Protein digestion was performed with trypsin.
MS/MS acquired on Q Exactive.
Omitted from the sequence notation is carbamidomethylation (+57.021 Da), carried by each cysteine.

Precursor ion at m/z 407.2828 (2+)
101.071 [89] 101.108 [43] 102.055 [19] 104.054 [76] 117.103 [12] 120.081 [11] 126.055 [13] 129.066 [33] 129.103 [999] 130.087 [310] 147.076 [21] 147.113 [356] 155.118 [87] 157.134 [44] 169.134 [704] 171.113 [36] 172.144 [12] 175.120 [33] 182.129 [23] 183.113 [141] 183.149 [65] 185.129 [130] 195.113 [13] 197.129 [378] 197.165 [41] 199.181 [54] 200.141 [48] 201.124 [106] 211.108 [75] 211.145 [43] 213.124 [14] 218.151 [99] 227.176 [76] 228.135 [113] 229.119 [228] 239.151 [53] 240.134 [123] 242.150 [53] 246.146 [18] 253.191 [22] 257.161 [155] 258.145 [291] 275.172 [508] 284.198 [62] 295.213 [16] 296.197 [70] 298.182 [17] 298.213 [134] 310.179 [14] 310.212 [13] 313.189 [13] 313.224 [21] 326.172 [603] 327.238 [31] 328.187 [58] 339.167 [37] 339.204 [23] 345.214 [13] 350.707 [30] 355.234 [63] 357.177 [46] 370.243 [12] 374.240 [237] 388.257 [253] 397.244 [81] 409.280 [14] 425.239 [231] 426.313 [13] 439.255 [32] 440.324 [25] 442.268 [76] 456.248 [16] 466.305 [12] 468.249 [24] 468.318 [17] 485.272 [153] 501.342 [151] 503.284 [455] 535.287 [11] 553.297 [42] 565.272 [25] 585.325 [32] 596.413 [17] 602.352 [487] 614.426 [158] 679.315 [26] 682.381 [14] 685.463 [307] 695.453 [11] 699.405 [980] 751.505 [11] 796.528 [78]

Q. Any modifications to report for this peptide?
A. No modification to report.

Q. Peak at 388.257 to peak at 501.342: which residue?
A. Gap: 113.085 | Match: leucine or isoleucine (L/I) | Residue mass: 113.084

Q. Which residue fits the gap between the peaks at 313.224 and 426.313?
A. A residue mass of 113.084, that of leucine or isoleucine (L/I), matches the observed gap of 113.089.

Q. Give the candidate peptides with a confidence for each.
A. KALLLGAK
Est. probability: 99%

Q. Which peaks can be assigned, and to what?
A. y_1 at 147.11, y_2 at 218.15, y_3 at 275.17, y_4 at 388.26, y_5 at 501.34, y_6 at 614.43, y_7 at 685.46, b_2 at 200.14, b_3 at 313.22, b_4 at 426.31, b_6 at 596.41, y_1-H2O at 129.10, y_1-NH3 at 130.09, y_2-NH3 at 201.12, y_3-H2O at 257.16, y_3-NH3 at 258.15, y_4-H2O at 370.24, b_2-H2O at 182.13, b_2-NH3 at 183.11, b_3-H2O at 295.21, b_3-NH3 at 296.20, b_4-NH3 at 409.28, a_1 at 101.11, a_2 at 172.14, int(LGA) at 242.15, int(LLG) at 284.20, int(ALL) at 298.21, int(LLGA) at 355.23

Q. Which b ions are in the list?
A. b2, b3, b4 and b6.

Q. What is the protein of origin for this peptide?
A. Chemotaxis protein CheY (cheY, A0A0B7GSC5, Treponema phagedenis), residues 116 to 123 (not unique: other genes encoding it, 1).

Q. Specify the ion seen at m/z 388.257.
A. The peak at m/z 388.257 is y_4: the last 4 residues (LGAK), charge 1+.